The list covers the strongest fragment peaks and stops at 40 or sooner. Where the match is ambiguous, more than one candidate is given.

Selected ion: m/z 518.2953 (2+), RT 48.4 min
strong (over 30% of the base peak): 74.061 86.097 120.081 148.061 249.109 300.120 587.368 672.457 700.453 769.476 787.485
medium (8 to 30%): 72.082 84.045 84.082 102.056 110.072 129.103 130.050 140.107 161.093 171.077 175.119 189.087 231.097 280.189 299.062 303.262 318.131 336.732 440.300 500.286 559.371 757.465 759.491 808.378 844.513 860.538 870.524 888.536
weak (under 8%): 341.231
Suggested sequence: K[+56.0262]RVFLSTE - 90%
Modified residues: propionylation on K1
Calculated mass: 1034.5760 Da
Precursor error: +0.0 ppm
Matched intensity: 80%
Bonds covered: 6 of 7
Protein match: U3 small nucleolar ribonucleoprotein protein IMP4 (IMP4, Q96G21)
Residues: 284-291
Taxon: Homo sapiens
Observed mass: 1034.576 Da
Order not fixed by the main ion series: K1-R2
Assignments: 72.08 = V immonium; 74.06 = T immonium; 84.05 = E-H2O immonium; 86.10 = L/I immonium; 102.06 = E immonium; 120.08 = F immonium; 130.05 = y1-H2O; 148.06 = y1; 161.09 = internal ST-CO; 171.08 = internal ST-H2O; 189.09 = internal ST; 231.10 = y2-H2O; 249.11 = y2; 318.13 = y3-H2O; 341.23 = b2; 440.30 = b3; 559.37 = a4; 587.37 = b4; 672.46 = a5; 700.45 = b5; 759.49 = a6; 769.48 = b6-H2O; 787.49 = b6; 860.54 = a7; 870.52 = b7-H2O; 888.54 = b7

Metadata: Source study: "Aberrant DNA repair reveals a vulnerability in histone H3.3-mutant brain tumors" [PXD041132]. This sample is of Homo sapiens origin. The study asks how pediatric glioma histone H3.3 mutations (K27M, G34R, G34V) affect histone modifications alongside aberrant DNA repair. U2OS cells expressing SNAP-tagged wild-type or mutant H3.3 were extracted, and histone bands were profiled for post-translational modifications by label-free LC-MS/MS, with solvent blanks included. Digestion protease: trypsin. Mass spectrometer: Q Exactive HF. Fragmentation method: HCD.